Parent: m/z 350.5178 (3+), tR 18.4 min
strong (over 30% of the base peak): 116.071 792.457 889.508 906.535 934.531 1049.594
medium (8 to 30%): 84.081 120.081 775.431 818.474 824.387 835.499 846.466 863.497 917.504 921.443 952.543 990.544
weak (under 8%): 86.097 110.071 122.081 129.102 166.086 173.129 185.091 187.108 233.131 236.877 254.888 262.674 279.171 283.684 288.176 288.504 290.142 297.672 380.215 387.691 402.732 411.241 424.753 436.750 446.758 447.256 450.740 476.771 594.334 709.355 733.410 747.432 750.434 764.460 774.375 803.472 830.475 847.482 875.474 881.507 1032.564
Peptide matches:
  KPDDGRKSF (fairly high, 90%)
Modifications: none
Chemical formula: C45H72N14O15
Share of listed intensity explained: 12%
Bonds covered: 5 of 8
Protein: Kinase D-interacting substrate of 220 kDa (KIDINS220, Q9ULH0)
Location: 1442-1450
Measured neutral mass: 1048.532 Da
Interpreted peaks:
84.08	Imm-K-NH3
921.44	y8
120.08	Imm-F
824.39	y7
709.36	y6
297.67	y5++
594.33	y5
166.09	y1

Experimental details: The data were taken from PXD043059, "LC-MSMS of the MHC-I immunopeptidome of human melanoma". Sample from Homo sapiens. Recorded for this sample: extract: MHC class I immunoprecipitated peptides. Enzyme field: none; sample not digested. The spectra were recorded on orbitrap.